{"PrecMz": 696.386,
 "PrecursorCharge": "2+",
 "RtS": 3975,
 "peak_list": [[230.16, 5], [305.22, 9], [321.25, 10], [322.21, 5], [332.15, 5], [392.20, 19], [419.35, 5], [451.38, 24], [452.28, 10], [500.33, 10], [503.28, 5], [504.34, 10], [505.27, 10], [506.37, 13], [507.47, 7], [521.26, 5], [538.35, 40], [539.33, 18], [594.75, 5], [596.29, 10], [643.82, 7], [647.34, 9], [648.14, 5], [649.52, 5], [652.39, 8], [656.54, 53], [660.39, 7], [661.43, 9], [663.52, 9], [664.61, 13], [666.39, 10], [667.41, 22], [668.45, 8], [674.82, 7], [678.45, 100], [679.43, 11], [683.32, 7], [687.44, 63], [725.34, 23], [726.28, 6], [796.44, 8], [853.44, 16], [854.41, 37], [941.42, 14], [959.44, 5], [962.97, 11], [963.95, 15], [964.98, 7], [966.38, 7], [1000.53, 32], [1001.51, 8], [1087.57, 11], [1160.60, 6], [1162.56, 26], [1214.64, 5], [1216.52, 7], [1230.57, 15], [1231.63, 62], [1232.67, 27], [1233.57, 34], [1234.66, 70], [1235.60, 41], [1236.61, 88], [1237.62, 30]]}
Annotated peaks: 451.38 = y1; 538.35 = y2; 667.41 = y3; 796.44 = y4; 853.44 = y5; 1000.53 = y6; 392.20 = b1; 539.33 = b2; 596.29 = b3; 725.34 = b4; 854.41 = b5; 941.42 = b6; 649.52 = y3-H2O; 521.26 = b2-H2O; 687.44 = prec-H2O(2+); 452.28 = y1 13C; 668.45 = y3 13C; 726.28 = b4 13C; 1001.51 = y6 13C
Match: [TMTpro]-SFGEESK[TMTpro]
Certainty: high
PTMs: a TMTpro tag on the N-terminus and a TMTpro tag on K7 | Chemical formula: C49[13C]14H100N10[15N]4O20 | Cleavages seen: 6 of 6 | Source protein: A-kinase anchor protein 9 (AKAP9, Q99996) | Organism: Homo sapiens | Measured neutral mass: 1390.757 Da | Order not fixed by the main ion series: none

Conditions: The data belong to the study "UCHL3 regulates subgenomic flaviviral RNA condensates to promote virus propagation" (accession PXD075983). Species: Homo sapiens. Sample details: strain: HEK293; material: streptavidin pulldown of cell lysate; extract: biotinylated proteins (BASU proximity labelling, streptavidin enrichment); mixed conditions: ZIKV sfRNA-BoxB or control RNA motif, Zika virus or mock infection. The digest was prepared with trypsin. Data were collected with CID fragmentation on Q Exactive HF. Expect fragment mass errors of up to 0.5 m/z.